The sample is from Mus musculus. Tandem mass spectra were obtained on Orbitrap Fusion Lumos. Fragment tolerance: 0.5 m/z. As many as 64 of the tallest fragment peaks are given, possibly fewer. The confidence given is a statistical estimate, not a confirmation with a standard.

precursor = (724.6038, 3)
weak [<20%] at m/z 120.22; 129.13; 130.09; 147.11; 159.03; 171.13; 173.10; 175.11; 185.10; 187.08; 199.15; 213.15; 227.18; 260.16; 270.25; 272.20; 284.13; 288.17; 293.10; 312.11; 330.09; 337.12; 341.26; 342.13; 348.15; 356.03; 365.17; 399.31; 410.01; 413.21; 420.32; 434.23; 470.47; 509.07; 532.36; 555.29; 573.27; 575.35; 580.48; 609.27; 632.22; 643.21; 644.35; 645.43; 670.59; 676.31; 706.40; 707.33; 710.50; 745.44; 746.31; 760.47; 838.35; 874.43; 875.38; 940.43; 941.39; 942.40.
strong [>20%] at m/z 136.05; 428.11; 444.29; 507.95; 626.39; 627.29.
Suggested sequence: unidentified